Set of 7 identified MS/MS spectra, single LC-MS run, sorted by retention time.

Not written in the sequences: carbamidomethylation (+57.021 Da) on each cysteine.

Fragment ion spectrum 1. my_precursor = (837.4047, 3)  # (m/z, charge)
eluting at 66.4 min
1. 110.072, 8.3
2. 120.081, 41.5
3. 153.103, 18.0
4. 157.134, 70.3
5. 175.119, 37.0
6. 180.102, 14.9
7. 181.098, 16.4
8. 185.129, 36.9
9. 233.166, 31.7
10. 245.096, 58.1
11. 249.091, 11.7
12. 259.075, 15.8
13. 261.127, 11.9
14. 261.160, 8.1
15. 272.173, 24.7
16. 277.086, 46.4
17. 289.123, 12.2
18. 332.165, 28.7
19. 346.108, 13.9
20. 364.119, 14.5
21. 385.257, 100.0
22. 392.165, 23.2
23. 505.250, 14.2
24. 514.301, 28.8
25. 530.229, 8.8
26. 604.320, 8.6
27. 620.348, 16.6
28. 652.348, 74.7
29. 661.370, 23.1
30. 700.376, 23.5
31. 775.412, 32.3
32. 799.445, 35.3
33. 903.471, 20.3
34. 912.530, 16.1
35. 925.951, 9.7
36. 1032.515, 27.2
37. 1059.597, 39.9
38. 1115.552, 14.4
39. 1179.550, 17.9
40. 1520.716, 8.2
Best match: AIM[+15.9949]ESLSK[+114.0429]GGNIM[+15.9949]EQNFEPIR
Assignment confidence: 0.99
Mods: oxidation on M3, a diglycine remnant of ubiquitin on K8 and oxidation on M13 | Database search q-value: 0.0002
Fragment ions:
1. 110.072, 8.3 (none)
2. 120.081, 41.5 (Imm-F)
3. 153.103, 18.0 (none)
4. 157.134, 70.3 (a2+)
5. 175.119, 37.0 (y1+)
6. 180.102, 14.9 (none)
7. 181.098, 16.4 (none)
8. 185.129, 36.9 (b2+)
9. 233.166, 31.7 (none)
10. 245.096, 58.1 (none)
11. 249.091, 11.7 (internal M[+15.9949]E-CO)
12. 259.075, 15.8 (internal M[+15.9949]E-H2O)
13. 261.127, 11.9 (internal IM[+15.9949])
14. 261.160, 8.1 (none)
15. 272.173, 24.7 (none)
16. 277.086, 46.4 (internal M[+15.9949]E)
17. 289.123, 12.2 (none)
18. 332.165, 28.7 (b3+)
19. 346.108, 13.9 (internal M[+15.9949]ES-H2O)
20. 364.119, 14.5 (internal M[+15.9949]ES)
21. 385.257, 100.0 (y3+)
22. 392.165, 23.2 (none)
23. 505.250, 14.2 (none)
24. 514.301, 28.8 (y4+)
25. 530.229, 8.8 (b5-H2O+)
26. 604.320, 8.6 (none)
27. 620.348, 16.6 (none)
28. 652.348, 74.7 (none)
29. 661.370, 23.1 (y5+)
30. 700.376, 23.5 (none)
31. 775.412, 32.3 (y6+)
32. 799.445, 35.3 (none)
33. 903.471, 20.3 (y7+)
34. 912.530, 16.1 (none)
35. 925.951, 9.7 (none)
36. 1032.515, 27.2 (y8+)
37. 1059.597, 39.9 (none)
38. 1115.552, 14.4 (y9-CH4SO+)
39. 1179.550, 17.9 (y9+)
40. 1520.716, 8.2 (y13+)

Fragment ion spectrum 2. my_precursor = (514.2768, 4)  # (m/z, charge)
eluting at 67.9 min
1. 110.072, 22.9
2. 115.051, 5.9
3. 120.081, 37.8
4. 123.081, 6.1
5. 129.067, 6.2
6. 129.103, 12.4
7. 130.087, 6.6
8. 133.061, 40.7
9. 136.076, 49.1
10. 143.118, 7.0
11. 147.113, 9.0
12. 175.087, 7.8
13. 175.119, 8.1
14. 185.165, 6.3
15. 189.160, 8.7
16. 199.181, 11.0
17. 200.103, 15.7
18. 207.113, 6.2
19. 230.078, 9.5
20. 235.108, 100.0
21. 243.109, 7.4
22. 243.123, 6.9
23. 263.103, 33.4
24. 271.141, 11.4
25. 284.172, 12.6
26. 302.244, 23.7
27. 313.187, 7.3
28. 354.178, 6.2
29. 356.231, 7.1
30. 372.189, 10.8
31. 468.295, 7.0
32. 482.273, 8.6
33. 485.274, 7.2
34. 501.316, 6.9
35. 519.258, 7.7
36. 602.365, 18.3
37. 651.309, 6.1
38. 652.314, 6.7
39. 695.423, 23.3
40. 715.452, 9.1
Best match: NDAK[+114.0429]NLYAANGIGAVLAHK
Assignment confidence: 0.90
Mods: a diglycine remnant of ubiquitin on K4 | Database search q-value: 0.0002
Fragment ions:
1. 110.072, 22.9 (Imm-H)
2. 115.051, 5.9 (none)
3. 120.081, 37.8 (none)
4. 123.081, 6.1 (none)
5. 129.067, 6.2 (none)
6. 129.103, 12.4 (y1-H2O+)
7. 130.087, 6.6 (y1-NH3+)
8. 133.061, 40.7 (none)
9. 136.076, 49.1 (Imm-Y)
10. 143.118, 7.0 (none)
11. 147.113, 9.0 (y1+)
12. 175.087, 7.8 (none)
13. 175.119, 8.1 (none)
14. 185.165, 6.3 (none)
15. 189.160, 8.7 (none)
16. 199.181, 11.0 (none)
17. 200.103, 15.7 (none)
18. 207.113, 6.2 (none)
19. 230.078, 9.5 (b2+)
20. 235.108, 100.0 (none)
21. 243.109, 7.4 (internal ANG)
22. 243.123, 6.9 (none)
23. 263.103, 33.4 (none)
24. 271.141, 11.4 (none)
25. 284.172, 12.6 (y2+)
26. 302.244, 23.7 (none)
27. 313.187, 7.3 (none)
28. 354.178, 6.2 (none)
29. 356.231, 7.1 (none)
30. 372.189, 10.8 (none)
31. 468.295, 7.0 (y4+)
32. 482.273, 8.6 (none)
33. 485.274, 7.2 (none)
34. 501.316, 6.9 (none)
35. 519.258, 7.7 (none)
36. 602.365, 18.3 (none)
37. 651.309, 6.1 (none)
38. 652.314, 6.7 (none)
39. 695.423, 23.3 (y7+)
40. 715.452, 9.1 (none)

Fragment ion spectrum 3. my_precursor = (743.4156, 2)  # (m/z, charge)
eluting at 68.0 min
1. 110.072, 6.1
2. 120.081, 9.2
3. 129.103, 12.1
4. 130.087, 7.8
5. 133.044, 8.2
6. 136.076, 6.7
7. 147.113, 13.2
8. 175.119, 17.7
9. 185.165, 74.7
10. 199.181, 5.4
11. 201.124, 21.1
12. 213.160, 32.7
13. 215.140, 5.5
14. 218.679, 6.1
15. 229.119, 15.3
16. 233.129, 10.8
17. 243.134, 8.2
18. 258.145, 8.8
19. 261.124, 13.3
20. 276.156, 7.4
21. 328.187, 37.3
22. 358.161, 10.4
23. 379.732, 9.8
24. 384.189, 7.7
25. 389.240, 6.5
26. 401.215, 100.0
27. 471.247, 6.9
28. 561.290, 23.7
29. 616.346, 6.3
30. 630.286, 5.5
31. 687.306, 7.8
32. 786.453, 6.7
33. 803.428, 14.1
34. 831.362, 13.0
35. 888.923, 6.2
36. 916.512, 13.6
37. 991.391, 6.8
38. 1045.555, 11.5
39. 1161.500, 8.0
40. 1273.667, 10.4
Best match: VLDLELK[+114.0429]GDIEK
Assignment confidence: 0.99
Mods: a diglycine remnant of ubiquitin on K7 | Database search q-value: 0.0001
Fragment ions:
1. 110.072, 6.1 (none)
2. 120.081, 9.2 (none)
3. 129.103, 12.1 (y1-H2O+)
4. 130.087, 7.8 (y1-NH3+)
5. 133.044, 8.2 (none)
6. 136.076, 6.7 (none)
7. 147.113, 13.2 (y1+)
8. 175.119, 17.7 (none)
9. 185.165, 74.7 (a2+)
10. 199.181, 5.4 (none)
11. 201.124, 21.1 (internal LD-CO)
12. 213.160, 32.7 (b2+)
13. 215.140, 5.5 (internal LE-CO)
14. 218.679, 6.1 (none)
15. 229.119, 15.3 (internal LD)
16. 233.129, 10.8 (none)
17. 243.134, 8.2 (internal LE)
18. 258.145, 8.8 (y2-H2O+)
19. 261.124, 13.3 (none)
20. 276.156, 7.4 (y2+)
21. 328.187, 37.3 (b3+)
22. 358.161, 10.4 (internal DLE)
23. 379.732, 9.8 (none)
24. 384.189, 7.7 (none)
25. 389.240, 6.5 (y3+)
26. 401.215, 100.0 (none)
27. 471.247, 6.9 (internal LDLE)
28. 561.290, 23.7 (y5+)
29. 616.346, 6.3 (none)
30. 630.286, 5.5 (none)
31. 687.306, 7.8 (none)
32. 786.453, 6.7 (none)
33. 803.428, 14.1 (y6+)
34. 831.362, 13.0 (none)
35. 888.923, 6.2 (none)
36. 916.512, 13.6 (y7+)
37. 991.391, 6.8 (none)
38. 1045.555, 11.5 (y8+)
39. 1161.500, 8.0 (none)
40. 1273.667, 10.4 (y10+)

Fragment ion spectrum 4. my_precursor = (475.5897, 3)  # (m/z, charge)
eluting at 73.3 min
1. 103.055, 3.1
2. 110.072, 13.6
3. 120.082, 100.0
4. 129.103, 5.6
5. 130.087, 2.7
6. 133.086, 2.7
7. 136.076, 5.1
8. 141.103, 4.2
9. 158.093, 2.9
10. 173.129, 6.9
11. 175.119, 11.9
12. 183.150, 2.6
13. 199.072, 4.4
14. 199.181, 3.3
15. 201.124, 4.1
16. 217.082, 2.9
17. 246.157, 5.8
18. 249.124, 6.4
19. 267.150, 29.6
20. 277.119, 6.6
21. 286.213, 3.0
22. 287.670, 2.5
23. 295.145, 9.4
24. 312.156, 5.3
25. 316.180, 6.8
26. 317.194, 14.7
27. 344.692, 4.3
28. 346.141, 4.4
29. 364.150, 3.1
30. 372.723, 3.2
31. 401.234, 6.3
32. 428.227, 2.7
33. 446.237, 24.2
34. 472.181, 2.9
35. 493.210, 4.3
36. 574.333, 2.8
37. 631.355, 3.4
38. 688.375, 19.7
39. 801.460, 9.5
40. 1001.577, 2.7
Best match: FFESIIK[+114.0429]EAAR
Assignment confidence: 0.99
Mods: a diglycine remnant of ubiquitin on K7 | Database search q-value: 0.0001
Fragment ions:
1. 103.055, 3.1 (none)
2. 110.072, 13.6 (none)
3. 120.082, 100.0 (Imm-F)
4. 129.103, 5.6 (none)
5. 130.087, 2.7 (none)
6. 133.086, 2.7 (none)
7. 136.076, 5.1 (none)
8. 141.103, 4.2 (none)
9. 158.093, 2.9 (y1-NH3+)
10. 173.129, 6.9 (internal SI-CO)
11. 175.119, 11.9 (y1+)
12. 183.150, 2.6 (none)
13. 199.072, 4.4 (internal ES-H2O)
14. 199.181, 3.3 (none)
15. 201.124, 4.1 (internal SI)
16. 217.082, 2.9 (internal ES)
17. 246.157, 5.8 (y2+)
18. 249.124, 6.4 (internal FE-CO)
19. 267.150, 29.6 (a2+)
20. 277.119, 6.6 (internal FE)
21. 286.213, 3.0 (none)
22. 287.670, 2.5 (none)
23. 295.145, 9.4 (b2+)
24. 312.156, 5.3 (none)
25. 316.180, 6.8 (none)
26. 317.194, 14.7 (y3+)
27. 344.692, 4.3 (y5++)
28. 346.141, 4.4 (internal FES-H2O)
29. 364.150, 3.1 (internal FES)
30. 372.723, 3.2 (none)
31. 401.234, 6.3 (y6++)
32. 428.227, 2.7 (y4-H2O+)
33. 446.237, 24.2 (y4+)
34. 472.181, 2.9 (none)
35. 493.210, 4.3 (b4-H2O+)
36. 574.333, 2.8 (none)
37. 631.355, 3.4 (none)
38. 688.375, 19.7 (y5+)
39. 801.460, 9.5 (y6+)
40. 1001.577, 2.7 (y8+)

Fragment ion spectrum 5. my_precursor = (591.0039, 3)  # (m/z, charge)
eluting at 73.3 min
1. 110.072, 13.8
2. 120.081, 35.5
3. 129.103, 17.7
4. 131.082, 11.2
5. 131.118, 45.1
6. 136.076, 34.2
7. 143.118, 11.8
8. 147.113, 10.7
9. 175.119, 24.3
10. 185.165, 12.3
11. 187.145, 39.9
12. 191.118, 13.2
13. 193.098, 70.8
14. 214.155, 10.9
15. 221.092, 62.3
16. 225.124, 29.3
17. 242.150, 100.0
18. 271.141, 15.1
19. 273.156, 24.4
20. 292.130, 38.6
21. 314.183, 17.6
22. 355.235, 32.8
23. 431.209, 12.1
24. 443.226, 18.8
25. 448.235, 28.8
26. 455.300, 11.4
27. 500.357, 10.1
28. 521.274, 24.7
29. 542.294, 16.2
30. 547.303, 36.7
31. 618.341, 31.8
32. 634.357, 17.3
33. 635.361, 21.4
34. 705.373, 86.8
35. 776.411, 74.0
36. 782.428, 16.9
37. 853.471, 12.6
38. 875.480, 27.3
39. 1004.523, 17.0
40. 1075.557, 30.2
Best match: IQLVK[+114.0429]AEVASAVCLR
Assignment confidence: 0.99
Mods: a diglycine remnant of ubiquitin on K5 | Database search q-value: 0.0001
Fragment ions:
1. 110.072, 13.8 (none)
2. 120.081, 35.5 (none)
3. 129.103, 17.7 (none)
4. 131.082, 11.2 (none)
5. 131.118, 45.1 (none)
6. 136.076, 34.2 (none)
7. 143.118, 11.8 (none)
8. 147.113, 10.7 (none)
9. 175.119, 24.3 (y1+)
10. 185.165, 12.3 (none)
11. 187.145, 39.9 (none)
12. 191.118, 13.2 (none)
13. 193.098, 70.8 (none)
14. 214.155, 10.9 (a2+)
15. 221.092, 62.3 (none)
16. 225.124, 29.3 (b2-NH3+)
17. 242.150, 100.0 (b2+)
18. 271.141, 15.1 (none)
19. 273.156, 24.4 (none)
20. 292.130, 38.6 (none)
21. 314.183, 17.6 (internal K[+114.0429]A)
22. 355.235, 32.8 (b3+)
23. 431.209, 12.1 (y3-NH3+)
24. 443.226, 18.8 (internal K[+114.0429]AE)
25. 448.235, 28.8 (y3+)
26. 455.300, 11.4 (internal LVK[+114.0429])
27. 500.357, 10.1 (none)
28. 521.274, 24.7 (none)
29. 542.294, 16.2 (internal VK[+114.0429]AE)
30. 547.303, 36.7 (y4+)
31. 618.341, 31.8 (y5+)
32. 634.357, 17.3 (none)
33. 635.361, 21.4 (none)
34. 705.373, 86.8 (y6+)
35. 776.411, 74.0 (y7+)
36. 782.428, 16.9 (none)
37. 853.471, 12.6 (none)
38. 875.480, 27.3 (y8+)
39. 1004.523, 17.0 (y9+)
40. 1075.557, 30.2 (y10+)

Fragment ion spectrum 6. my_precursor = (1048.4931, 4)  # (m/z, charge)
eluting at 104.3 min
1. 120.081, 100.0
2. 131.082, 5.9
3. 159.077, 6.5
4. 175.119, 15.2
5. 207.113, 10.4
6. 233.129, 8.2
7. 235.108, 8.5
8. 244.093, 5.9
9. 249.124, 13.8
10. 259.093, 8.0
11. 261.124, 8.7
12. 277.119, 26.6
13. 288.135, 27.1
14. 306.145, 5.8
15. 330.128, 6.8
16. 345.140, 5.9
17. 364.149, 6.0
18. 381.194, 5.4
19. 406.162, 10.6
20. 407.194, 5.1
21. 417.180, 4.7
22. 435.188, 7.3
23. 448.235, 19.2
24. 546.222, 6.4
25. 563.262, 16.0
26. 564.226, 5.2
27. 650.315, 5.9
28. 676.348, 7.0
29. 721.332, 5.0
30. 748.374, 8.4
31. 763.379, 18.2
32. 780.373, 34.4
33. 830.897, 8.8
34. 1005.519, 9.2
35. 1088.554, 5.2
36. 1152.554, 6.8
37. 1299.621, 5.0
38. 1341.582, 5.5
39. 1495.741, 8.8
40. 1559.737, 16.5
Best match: ASFEEASNQLINHIEQFLDTNETPYFM[+15.9949]K[+114.0429]SIDCIR
Assignment confidence: 0.90
Mods: oxidation on M27 and a diglycine remnant of ubiquitin on K28 | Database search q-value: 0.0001
Fragment ions:
1. 120.081, 100.0 (Imm-F)
2. 131.082, 5.9 (a2+)
3. 159.077, 6.5 (b2+)
4. 175.119, 15.2 (y1+)
5. 207.113, 10.4 (internal SF-CO)
6. 233.129, 8.2 (internal PY-CO)
7. 235.108, 8.5 (internal SF)
8. 244.093, 5.9 (internal NE)
9. 249.124, 13.8 (internal FE-CO)
10. 259.093, 8.0 (internal EE)
11. 261.124, 8.7 (internal PY)
12. 277.119, 26.6 (internal FE)
13. 288.135, 27.1 (b3-H2O+)
14. 306.145, 5.8 (b3+)
15. 330.128, 6.8 (internal EEA)
16. 345.140, 5.9 (internal TNE)
17. 364.149, 6.0 (internal SFE)
18. 381.194, 5.4 (none)
19. 406.162, 10.6 (internal FEE)
20. 407.194, 5.1 (a4+)
21. 417.180, 4.7 (b4-H2O+)
22. 435.188, 7.3 (b4+)
23. 448.235, 19.2 (y3+)
24. 546.222, 6.4 (b5-H2O+)
25. 563.262, 16.0 (y4+)
26. 564.226, 5.2 (b5+)
27. 650.315, 5.9 (y9++)
28. 676.348, 7.0 (y5+)
29. 721.332, 5.0 (none)
30. 748.374, 8.4 (y11-CH4SO++)
31. 763.379, 18.2 (y6+)
32. 780.373, 34.4 (y11++)
33. 830.897, 8.8 (y12++)
34. 1005.519, 9.2 (y7+)
35. 1088.554, 5.2 (y8-CH4SO+)
36. 1152.554, 6.8 (y8+)
37. 1299.621, 5.0 (y9+)
38. 1341.582, 5.5 (none)
39. 1495.741, 8.8 (y11-CH4SO+)
40. 1559.737, 16.5 (y11+)

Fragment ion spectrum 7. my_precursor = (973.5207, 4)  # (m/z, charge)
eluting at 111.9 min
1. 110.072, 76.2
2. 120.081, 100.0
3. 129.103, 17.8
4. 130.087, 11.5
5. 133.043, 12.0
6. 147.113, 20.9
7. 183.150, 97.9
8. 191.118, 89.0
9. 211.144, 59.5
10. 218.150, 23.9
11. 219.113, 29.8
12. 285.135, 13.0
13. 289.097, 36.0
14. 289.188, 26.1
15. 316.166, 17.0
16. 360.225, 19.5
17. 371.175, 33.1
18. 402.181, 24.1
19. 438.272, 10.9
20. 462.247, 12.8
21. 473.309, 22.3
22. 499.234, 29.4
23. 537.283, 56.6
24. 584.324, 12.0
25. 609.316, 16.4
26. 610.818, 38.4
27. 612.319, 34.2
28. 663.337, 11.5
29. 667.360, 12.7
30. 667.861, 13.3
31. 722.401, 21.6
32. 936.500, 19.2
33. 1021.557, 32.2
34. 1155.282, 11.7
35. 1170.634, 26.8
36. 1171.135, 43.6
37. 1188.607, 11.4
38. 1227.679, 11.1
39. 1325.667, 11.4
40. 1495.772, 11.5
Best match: AFPLCQLPGAVHFLPLVQFFIGLHCQALQDLAAAK
Assignment confidence: 0.90
Mods: only the fixed ones | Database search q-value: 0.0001
Fragment ions:
1. 110.072, 76.2 (Imm-H)
2. 120.081, 100.0 (Imm-F)
3. 129.103, 17.8 (y1-H2O+)
4. 130.087, 11.5 (y1-NH3+)
5. 133.043, 12.0 (Imm-C(cam))
6. 147.113, 20.9 (y1+)
7. 183.150, 97.9 (internal PL-CO)
8. 191.118, 89.0 (a2+)
9. 211.144, 59.5 (internal PL)
10. 218.150, 23.9 (y2+)
11. 219.113, 29.8 (b2+)
12. 285.135, 13.0 (internal HF)
13. 289.097, 36.0 (internal CQ)
14. 289.188, 26.1 (y3+)
15. 316.166, 17.0 (b3+)
16. 360.225, 19.5 (y4+)
17. 371.175, 33.1 (internal PLC)
18. 402.181, 24.1 (internal LCQ)
19. 438.272, 10.9 (internal PLVQ)
20. 462.247, 12.8 (internal PGAVH)
21. 473.309, 22.3 (y5+)
22. 499.234, 29.4 (internal PLCQ)
23. 537.283, 56.6 (none)
24. 584.324, 12.0 (none)
25. 609.316, 16.4 (internal PGAVHF)
26. 610.818, 38.4 (none)
27. 612.319, 34.2 (internal PLCQL)
28. 663.337, 11.5 (y12++)
29. 667.360, 12.7 (none)
30. 667.861, 13.3 (none)
31. 722.401, 21.6 (none)
32. 936.500, 19.2 (none)
33. 1021.557, 32.2 (none)
34. 1155.282, 11.7 (none)
35. 1170.634, 26.8 (y21++)
36. 1171.135, 43.6 (y21++ iso1)
37. 1188.607, 11.4 (y11+)
38. 1227.679, 11.1 (none)
39. 1325.667, 11.4 (y12+)
40. 1495.772, 11.5 (y14+)

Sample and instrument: The biological source of the sample is Homo sapiens. Lysis in SDC buffer, reduction/alkylation, trypsin/LysC digestion; basic reversed-phase fractionation into 96 fractions concatenated into pools; K-ε-GG antibody diGly enrichment; nanoLC (50 cm C18) on Q Exactive HF-X, DDA Top12 HCD for library. Sample conditions: strain: U2OS; material: cells; treatment: MG132 (proteasome inhibitor); dose: 10 µM; time: 4 h; medium: DMEM with 10% fetal bovine serum; extract: diGly (K-ε-GG) antibody enrichment; fraction: pool P1. Digestion of the proteins employed trypsin. MS/MS fragmentation: HCD.